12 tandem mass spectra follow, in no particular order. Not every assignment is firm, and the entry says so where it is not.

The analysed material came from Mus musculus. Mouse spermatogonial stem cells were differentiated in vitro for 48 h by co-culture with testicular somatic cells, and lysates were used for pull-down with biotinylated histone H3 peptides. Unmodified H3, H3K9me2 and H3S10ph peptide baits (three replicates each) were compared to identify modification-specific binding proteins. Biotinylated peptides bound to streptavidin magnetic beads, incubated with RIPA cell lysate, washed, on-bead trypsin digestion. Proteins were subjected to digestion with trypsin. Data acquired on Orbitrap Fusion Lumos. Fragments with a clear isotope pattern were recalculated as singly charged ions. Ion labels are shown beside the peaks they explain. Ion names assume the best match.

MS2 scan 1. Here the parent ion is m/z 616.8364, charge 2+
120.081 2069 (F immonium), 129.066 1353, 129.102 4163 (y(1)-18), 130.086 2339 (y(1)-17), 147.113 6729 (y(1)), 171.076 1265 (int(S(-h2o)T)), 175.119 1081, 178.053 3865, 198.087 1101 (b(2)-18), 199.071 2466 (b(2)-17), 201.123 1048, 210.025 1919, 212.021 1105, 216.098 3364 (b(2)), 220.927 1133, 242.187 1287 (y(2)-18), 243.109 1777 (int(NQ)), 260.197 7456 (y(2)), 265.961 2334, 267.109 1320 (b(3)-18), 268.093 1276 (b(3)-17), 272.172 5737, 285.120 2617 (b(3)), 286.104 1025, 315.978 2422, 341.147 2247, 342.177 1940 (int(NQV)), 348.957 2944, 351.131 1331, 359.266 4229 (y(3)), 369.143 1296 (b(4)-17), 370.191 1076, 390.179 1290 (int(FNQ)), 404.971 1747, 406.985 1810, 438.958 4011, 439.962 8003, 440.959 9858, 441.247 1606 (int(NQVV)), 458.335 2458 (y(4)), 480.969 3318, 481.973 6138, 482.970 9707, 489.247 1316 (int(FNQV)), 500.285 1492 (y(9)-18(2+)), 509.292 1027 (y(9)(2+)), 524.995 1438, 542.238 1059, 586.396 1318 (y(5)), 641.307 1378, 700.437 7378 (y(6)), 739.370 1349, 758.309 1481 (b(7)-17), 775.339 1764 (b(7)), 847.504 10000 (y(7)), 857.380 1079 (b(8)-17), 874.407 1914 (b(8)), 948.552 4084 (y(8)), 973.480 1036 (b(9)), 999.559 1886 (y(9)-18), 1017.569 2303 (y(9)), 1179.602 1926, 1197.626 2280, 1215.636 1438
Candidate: TNS(-h2o)TFNQVVLK (very likely, 90%)
Modified residues: dehydration on S3; Intensity explained: 51%; Source protein: Large ribosomal subunit protein eL18 (Rpl18, P35980)

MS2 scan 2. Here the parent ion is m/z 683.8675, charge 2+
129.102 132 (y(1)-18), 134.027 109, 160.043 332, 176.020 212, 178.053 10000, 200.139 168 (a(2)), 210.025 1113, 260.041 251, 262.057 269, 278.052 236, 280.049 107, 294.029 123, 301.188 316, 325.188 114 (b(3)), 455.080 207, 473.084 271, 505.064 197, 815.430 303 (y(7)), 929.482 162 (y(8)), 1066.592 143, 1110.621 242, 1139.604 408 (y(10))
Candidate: QVPLNPDLNQTK (likely, 80%)

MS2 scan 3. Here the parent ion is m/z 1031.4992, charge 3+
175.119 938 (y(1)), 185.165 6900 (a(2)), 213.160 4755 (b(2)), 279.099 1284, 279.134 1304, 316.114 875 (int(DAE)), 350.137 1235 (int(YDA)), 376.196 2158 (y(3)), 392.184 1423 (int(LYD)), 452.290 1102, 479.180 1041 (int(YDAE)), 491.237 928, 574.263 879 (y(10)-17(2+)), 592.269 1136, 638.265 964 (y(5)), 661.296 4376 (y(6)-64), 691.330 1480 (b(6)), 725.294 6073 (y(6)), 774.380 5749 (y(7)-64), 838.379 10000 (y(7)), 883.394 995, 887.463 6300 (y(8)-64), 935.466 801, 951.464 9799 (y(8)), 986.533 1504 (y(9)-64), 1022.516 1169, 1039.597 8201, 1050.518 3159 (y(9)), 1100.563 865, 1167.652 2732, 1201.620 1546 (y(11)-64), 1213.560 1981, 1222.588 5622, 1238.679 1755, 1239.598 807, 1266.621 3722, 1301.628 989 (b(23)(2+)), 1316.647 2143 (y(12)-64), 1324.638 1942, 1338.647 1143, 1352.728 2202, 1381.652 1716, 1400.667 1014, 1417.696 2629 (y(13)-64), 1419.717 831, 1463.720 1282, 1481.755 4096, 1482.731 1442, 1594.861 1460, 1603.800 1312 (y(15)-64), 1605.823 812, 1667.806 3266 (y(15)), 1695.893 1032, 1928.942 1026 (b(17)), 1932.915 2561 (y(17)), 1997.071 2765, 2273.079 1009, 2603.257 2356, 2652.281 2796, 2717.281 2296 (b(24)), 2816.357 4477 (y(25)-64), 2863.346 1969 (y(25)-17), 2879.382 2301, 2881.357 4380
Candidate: VLYDAEIS(fo)QIHQSVTDTNVILSM(ox)DNSR (likely, 80%)

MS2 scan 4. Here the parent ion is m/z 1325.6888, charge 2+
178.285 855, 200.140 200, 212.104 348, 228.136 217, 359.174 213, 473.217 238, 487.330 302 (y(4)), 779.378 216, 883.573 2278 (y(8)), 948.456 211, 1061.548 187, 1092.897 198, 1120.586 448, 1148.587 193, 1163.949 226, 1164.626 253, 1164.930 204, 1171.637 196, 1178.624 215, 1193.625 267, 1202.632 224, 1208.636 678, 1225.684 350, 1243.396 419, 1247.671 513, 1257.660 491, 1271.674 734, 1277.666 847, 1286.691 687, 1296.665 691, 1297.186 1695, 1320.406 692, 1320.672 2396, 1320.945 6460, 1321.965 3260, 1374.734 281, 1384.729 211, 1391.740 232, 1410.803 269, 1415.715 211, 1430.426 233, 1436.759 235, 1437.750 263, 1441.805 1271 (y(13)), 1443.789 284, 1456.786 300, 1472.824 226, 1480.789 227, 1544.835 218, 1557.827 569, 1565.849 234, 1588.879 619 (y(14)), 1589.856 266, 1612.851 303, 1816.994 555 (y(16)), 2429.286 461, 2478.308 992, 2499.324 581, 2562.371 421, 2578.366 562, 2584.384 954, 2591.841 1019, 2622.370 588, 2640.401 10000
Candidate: LESLM(ox)GSVDLFSEDNIPSLVNILK picked at isotope +1 (toss-up, 60%)

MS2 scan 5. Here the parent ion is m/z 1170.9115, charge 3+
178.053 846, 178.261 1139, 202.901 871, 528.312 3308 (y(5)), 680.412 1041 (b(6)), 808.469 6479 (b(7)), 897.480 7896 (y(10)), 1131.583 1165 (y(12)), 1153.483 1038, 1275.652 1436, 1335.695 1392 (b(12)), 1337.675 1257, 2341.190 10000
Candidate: REVPVVQPTAEEAGSSPVDQSAGSSFPGGSAPQGVK picked at isotope +1 (toss-up, 60%)

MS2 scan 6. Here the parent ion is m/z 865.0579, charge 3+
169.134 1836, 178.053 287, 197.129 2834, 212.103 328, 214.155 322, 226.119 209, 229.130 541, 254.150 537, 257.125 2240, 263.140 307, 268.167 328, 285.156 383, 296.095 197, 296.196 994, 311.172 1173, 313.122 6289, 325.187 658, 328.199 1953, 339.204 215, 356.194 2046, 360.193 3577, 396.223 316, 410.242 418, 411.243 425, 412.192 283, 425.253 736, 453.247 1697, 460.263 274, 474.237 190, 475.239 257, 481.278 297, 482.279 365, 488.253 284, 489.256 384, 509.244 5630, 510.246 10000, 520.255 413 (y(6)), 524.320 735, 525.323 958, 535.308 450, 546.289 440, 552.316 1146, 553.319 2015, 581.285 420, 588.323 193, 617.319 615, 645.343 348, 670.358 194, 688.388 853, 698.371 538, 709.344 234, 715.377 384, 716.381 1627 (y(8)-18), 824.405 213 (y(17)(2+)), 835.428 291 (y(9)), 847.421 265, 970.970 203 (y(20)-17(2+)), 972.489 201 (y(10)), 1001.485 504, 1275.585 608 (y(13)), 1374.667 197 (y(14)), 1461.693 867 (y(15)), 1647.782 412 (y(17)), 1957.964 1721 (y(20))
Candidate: MSGEC(cam)APNVSVSVSTS(fo)HTTISGGGSR (long shot, 15%) or MSGEC(cam)APNVSVSVS(fo)TSHTTISGGGSR (long shot, 15%) or MSGEC(cam)APNVSVSVST(fo)SHTTISGGGSR (long shot, 10%)

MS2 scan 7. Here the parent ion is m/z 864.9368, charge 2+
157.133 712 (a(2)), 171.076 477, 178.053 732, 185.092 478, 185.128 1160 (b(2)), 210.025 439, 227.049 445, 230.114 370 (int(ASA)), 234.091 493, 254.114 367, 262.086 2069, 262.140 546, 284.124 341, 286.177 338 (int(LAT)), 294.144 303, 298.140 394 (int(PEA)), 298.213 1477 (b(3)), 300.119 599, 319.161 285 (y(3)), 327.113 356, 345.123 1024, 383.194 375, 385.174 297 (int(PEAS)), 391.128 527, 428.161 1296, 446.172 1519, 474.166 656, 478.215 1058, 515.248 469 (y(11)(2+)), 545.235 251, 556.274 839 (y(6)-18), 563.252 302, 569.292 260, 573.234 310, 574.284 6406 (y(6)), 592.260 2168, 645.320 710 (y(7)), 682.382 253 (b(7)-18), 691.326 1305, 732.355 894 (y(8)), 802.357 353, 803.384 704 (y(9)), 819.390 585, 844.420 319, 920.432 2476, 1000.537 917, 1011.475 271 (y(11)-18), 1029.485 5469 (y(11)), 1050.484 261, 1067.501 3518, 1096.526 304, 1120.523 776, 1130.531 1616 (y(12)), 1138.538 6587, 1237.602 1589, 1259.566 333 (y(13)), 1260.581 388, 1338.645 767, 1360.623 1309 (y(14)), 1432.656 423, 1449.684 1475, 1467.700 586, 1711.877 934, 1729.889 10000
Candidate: ALLATETPEASAPGTS(fo)GK (very likely, 85%)
Modified residues: formylation on S16; Intensity explained: 32%; Source protein: Ribosomal L1 domain-containing protein 1 (Rsl1d1, Q8BVY0)

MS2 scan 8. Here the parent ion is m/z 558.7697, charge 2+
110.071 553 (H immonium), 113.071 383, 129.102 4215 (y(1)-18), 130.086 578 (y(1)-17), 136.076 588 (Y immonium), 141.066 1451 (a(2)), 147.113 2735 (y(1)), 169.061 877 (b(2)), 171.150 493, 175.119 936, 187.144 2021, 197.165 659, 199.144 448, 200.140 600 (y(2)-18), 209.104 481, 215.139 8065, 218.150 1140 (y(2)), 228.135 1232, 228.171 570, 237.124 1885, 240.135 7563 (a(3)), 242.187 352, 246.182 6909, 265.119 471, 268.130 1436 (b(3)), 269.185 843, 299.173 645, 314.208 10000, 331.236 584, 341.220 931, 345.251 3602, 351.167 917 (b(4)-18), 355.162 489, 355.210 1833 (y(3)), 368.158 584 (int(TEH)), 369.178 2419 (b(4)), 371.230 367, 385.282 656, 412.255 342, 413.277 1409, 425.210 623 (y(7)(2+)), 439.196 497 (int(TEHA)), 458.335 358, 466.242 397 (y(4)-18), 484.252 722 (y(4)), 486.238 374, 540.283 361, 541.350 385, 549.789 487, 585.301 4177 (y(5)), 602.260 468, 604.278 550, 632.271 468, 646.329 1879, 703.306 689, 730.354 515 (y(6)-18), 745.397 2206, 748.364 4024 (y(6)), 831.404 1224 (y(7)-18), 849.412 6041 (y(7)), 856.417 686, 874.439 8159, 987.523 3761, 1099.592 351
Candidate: D(-h2o)AVTYTEHAK (very likely, 85%)
Modified residues: dehydration on D1; Intensity explained: 41%

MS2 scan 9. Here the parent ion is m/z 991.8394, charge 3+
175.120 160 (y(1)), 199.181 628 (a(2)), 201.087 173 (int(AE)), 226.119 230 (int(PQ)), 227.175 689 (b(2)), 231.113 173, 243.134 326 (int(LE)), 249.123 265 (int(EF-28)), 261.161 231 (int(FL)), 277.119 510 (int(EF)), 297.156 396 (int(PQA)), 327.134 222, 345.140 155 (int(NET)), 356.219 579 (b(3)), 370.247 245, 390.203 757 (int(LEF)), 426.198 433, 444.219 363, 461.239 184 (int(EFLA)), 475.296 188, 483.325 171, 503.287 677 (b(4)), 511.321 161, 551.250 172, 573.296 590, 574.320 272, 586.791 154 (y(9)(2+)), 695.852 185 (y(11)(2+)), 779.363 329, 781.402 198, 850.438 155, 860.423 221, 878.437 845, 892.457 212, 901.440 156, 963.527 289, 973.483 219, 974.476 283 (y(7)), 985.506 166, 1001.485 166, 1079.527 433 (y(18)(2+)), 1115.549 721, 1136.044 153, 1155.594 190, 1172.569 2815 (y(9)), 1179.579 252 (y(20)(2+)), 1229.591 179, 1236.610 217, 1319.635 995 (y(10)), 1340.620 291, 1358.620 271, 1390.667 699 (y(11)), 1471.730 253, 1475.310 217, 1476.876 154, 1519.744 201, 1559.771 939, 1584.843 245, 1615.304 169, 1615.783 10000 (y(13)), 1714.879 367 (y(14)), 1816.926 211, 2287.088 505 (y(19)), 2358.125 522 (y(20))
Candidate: ILEFLAEVNETVPQAFPTH(cam)YEEALR (toss-up, 40%) or ILEFLAEVNETVPQAFPTHYE(cam)EALR (long shot, 15%) or ILEFLAEVNETVPQAFPTHYEE(cam)ALR (long shot, 15%)

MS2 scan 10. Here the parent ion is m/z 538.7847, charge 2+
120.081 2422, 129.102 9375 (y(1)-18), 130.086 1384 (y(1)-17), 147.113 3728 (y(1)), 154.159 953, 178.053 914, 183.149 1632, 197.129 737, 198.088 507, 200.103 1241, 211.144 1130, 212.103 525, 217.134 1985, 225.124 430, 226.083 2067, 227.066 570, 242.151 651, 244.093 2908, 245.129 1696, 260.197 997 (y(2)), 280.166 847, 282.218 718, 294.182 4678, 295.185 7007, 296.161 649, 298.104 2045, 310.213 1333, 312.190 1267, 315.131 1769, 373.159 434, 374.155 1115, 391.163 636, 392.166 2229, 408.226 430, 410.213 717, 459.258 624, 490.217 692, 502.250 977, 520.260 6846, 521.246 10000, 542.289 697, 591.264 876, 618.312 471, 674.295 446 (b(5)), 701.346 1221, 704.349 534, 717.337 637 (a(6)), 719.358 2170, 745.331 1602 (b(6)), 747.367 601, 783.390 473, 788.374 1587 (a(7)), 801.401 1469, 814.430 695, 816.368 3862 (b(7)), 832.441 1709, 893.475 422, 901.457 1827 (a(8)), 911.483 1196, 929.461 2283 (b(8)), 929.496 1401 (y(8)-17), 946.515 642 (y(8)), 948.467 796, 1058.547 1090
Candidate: ERDIC(cam)AALK picked at isotope +1 (likely, 75%)

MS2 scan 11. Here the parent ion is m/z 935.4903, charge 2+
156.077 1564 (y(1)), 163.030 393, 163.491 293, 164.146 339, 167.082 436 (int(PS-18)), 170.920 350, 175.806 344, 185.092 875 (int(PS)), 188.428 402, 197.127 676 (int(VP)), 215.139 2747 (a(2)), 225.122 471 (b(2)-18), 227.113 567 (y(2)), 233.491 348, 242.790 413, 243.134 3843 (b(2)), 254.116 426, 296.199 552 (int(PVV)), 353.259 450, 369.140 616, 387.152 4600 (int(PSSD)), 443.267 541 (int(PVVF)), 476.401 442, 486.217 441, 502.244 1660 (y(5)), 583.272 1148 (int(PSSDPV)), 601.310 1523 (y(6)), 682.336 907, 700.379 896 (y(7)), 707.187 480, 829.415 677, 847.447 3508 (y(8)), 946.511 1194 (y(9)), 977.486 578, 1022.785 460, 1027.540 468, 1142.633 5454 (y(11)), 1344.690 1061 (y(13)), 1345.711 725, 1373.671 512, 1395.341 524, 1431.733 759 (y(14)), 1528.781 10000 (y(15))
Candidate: ELVPSSDPVVFVVGAFAH (near certain, 99%)
Modified residues: none; Intensity explained: 81%; Source protein: Ribosomal RNA small subunit methyltransferase NEP1 (Emg1, O35130); Termini: one end was not made by the enzyme

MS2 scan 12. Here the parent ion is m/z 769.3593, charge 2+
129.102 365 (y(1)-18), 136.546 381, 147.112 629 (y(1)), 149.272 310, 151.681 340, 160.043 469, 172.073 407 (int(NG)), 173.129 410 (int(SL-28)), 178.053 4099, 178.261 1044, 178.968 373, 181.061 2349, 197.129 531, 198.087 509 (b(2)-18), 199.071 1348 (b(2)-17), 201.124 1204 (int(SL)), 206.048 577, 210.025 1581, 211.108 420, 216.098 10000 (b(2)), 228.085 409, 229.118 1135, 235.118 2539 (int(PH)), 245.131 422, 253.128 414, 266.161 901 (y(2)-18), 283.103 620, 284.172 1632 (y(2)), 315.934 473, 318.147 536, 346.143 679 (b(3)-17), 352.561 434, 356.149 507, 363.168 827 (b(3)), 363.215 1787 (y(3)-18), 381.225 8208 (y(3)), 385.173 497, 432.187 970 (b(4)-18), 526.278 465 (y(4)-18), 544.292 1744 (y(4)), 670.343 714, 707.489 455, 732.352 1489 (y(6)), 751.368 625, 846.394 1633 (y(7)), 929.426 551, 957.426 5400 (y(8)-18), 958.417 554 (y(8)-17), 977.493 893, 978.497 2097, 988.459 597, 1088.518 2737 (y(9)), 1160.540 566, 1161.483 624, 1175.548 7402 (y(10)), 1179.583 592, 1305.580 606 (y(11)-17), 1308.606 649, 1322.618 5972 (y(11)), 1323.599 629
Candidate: SQFSLT(fo)NGMYPHK (very likely, 90%)
Modified residues: formylation on T6; Intensity explained: 69%; Source protein: Large ribosomal subunit protein eL6 (Rpl6, P47911)